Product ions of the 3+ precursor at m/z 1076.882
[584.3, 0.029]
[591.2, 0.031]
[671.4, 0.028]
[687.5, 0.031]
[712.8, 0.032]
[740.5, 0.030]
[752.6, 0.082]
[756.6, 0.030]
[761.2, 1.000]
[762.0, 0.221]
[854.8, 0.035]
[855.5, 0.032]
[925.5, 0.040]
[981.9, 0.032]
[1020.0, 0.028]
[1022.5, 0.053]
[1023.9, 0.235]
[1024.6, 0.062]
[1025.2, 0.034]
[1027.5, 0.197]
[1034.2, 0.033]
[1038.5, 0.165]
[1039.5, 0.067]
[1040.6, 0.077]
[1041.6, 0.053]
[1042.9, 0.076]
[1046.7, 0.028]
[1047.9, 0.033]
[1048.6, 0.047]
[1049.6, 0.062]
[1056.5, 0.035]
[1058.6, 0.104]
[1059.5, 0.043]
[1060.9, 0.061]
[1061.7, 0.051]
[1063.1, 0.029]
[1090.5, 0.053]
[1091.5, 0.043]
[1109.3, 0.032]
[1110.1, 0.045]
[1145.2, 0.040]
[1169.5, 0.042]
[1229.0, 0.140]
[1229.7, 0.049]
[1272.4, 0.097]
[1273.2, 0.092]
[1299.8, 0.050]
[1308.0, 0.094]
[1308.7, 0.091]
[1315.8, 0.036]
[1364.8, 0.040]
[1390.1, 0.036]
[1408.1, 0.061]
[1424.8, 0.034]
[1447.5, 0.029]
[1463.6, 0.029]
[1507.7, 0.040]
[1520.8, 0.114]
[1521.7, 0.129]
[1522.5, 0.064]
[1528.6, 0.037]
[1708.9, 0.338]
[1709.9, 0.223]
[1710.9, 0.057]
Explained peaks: 740.5 y6; 761.2 y14^2; 925.5 y8; 1229.0 y23^2; 1272.4 y24^2; 1308.0 y25^2; 1308.7 y12-H2O; 1520.8 y14; 1521.7 y29^2; 1708.9 b17; 1709.9 b17 isotope
Leading candidate: SVVESIASPAAPNKEDIPPSAENANSTTLYR
P(correct): 0.90
PTMs: none
Formula: C138H222N38O51
Explained intensity: 43%
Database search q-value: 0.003
Source protein: Serine/threonine-protein kinase PAK 3 (Pak3, Q61036)
Position in protein: 220-250
Protein's organism: Mus musculus
Residues whose order the peaks leave open: S1-V2, V3-I6, P9-I17, P18-N23, A24-N25, S26-R31

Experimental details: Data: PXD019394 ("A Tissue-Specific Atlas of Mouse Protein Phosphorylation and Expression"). The sample originates from Mus musculus. Sample conditions: run type: fraction series; material: brain; extract: whole proteome, in-gel tryptic digest; fraction: 7. The proteins had been digested by trypsin. Which instrument and fragmentation? LTQ Orbitrap and CID. Expect fragment mass errors of up to 0.5 m/z.